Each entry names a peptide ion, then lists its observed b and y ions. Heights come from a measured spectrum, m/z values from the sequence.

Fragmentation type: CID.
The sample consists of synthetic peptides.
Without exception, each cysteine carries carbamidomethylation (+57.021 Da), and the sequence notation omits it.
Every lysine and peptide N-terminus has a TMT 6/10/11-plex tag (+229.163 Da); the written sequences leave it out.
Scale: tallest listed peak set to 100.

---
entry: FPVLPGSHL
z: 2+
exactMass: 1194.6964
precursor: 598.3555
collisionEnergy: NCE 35
msms:
  269.16: 12  # y2
  356.19: 3  # y3
  361.71: 3  # y7^2
  377.24: 19  # b1
  413.21: 2  # y4
  474.29: 5  # b2
  510.27: 77  # y5
  532.81: 22  # b8^2
  573.36: 17  # b3
  623.35: 6  # y6
  686.44: 100  # b4
  783.50: 2  # b5
  819.47: 15  # y8
  840.52: 11  # b6
  927.55: 37  # b7

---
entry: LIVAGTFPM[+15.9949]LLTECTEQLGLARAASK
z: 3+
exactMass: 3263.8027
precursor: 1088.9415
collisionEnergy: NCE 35
msms:
  343.25: 33  # b1
  456.34: 33  # b2
  555.41: 33  # b3
  622.39: 17  # y10^2
  626.44: 50  # b4
  784.51: 33  # b6
  817.45: 17  # y13^2
  931.58: 50  # b7
  932.49: 33  # y15^2
  1002.63: 17  # y8
  1045.58: 33  # y17^2
  1167.62: 83  # y19^2
  1241.16: 17  # y20^2
  1288.75: 67  # b10
  1291.68: 17  # y21^2
  1320.19: 100  # y22^2
  1355.71: 83  # y23^2
  1401.84: 17  # b11
  1405.24: 83  # y24^2
  1445.27: 17  # b25^2
  1461.79: 50  # y25^2

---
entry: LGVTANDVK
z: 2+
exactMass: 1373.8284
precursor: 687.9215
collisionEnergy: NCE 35
msms:
  343.25: 13  # b1
  376.28: 17  # y1
  400.28: 15  # b2
  475.34: 100  # y2
  499.34: 20  # b3
  590.37: 10  # y3
  600.39: 12  # b4
  671.43: 11  # b5
  704.41: 9  # y4
  775.45: 13  # y5
  785.47: 8  # b6
  876.50: 31  # y6
  900.50: 93  # b7
  975.57: 6  # y7
  999.57: 16  # b8
  1032.59: 23  # y8

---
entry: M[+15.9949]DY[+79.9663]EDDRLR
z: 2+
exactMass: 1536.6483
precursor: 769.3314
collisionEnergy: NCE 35
msms:
  288.20: 7  # y2
  377.21: 12  # b1
  402.20: 5  # y6^2
  444.30: 47  # y3
  492.23: 41  # b2
  559.33: 71  # y4
  581.23: 6  # y8^2
  625.73: 9  # b7^2
  674.36: 20  # y5
  682.28: 14  # b8^2
  735.26: 9  # b3
  803.40: 3  # y6
  864.30: 13  # b4
  979.33: 100  # b5
  1046.43: 67  # y7
  1094.36: 46  # b6
  1161.46: 10  # y8
  1250.46: 2  # b7
  1363.54: 9  # b8

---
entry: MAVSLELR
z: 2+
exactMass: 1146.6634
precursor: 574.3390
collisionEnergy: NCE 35
msms:
  175.12: 7  # y1
  288.20: 79  # y2
  361.21: 8  # b1
  432.25: 7  # b2
  530.33: 2  # y4
  531.32: 14  # b3
  617.36: 5  # y5
  618.35: 10  # b4
  716.43: 6  # y6
  731.43: 11  # b5
  787.47: 14  # y7
  860.47: 100  # b6
  973.56: 11  # b7

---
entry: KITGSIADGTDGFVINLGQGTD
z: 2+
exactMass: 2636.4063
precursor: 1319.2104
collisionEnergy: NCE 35
msms:
  477.19: 2  # y5
  587.43: 8  # b1
  590.28: 3  # y6
  700.51: 6  # b2
  704.32: 9  # y7
  759.43: 19  # b11^2
  787.94: 10  # b12^2
  801.56: 7  # b3
  817.41: 8  # y8
  858.58: 3  # b4
  861.48: 25  # b13^2
  911.01: 25  # b14^2
  916.47: 1  # y9
  945.61: 8  # b5
  967.55: 25  # b15^2
  1024.58: 42  # b16^2
  1058.70: 17  # b6
  1063.54: 2  # y10
  1081.12: 51  # b17^2
  1109.63: 13  # b18^2
  1120.56: 9  # y11
  1129.73: 15  # b7
  1173.66: 21  # b19^2
  1202.17: 5  # b20^2
  1235.59: 1  # y12
  1244.76: 100  # b8
  1252.69: 14  # b21^2
  1301.78: 7  # b9
  1393.66: 14  # y14
  1402.83: 7  # b10
  1517.86: 48  # b11
  1574.88: 3  # b12
  1579.72: 1  # y16
  1721.95: 15  # b13
  1821.02: 22  # b14
  1934.10: 22  # b15

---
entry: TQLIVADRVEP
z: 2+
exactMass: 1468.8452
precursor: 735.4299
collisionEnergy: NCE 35
msms:
  331.22: 5  # b1
  393.21: 1  # y7^2
  459.28: 11  # b2
  500.28: 73  # y4
  506.30: 2  # y9^2
  563.84: 25  # b8^2
  572.36: 20  # b3
  615.31: 4  # y5
  685.44: 27  # b4
  686.35: 13  # y6
  784.51: 20  # b5
  785.42: 18  # y7
  855.55: 11  # b6
  898.50: 14  # y8
  970.58: 100  # b7
  1011.58: 9  # y9
  1139.64: 8  # y10